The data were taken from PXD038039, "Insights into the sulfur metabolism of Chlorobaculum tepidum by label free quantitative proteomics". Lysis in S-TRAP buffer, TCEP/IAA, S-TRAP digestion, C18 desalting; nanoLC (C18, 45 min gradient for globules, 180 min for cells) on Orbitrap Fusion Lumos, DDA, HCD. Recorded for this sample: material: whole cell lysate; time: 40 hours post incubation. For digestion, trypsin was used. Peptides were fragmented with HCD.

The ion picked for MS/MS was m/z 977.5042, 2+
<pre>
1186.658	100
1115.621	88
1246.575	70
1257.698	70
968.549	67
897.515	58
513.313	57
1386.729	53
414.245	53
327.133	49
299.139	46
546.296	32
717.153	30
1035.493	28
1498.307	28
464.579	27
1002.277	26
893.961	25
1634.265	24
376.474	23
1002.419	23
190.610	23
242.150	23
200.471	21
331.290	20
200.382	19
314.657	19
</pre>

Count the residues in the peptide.
18 residues.

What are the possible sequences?
YYLQEAAFAAALEVPAAR (confidence 99%)

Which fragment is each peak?
242.150: internal LQ
299.139: a2
327.133: b2
414.245: y4
513.313: y5
897.515: y9
968.549: y10
1115.621: y11
1186.658: y12
1257.698: y13
1386.729: y14

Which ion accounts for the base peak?
Ion: y12. m/z: 1186.658. Corresponds to the last 12 residues (AFAAALEVPAAR), charge 1+.

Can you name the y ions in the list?
y4, y5, y9, y10, y11, y12, y13 and y14.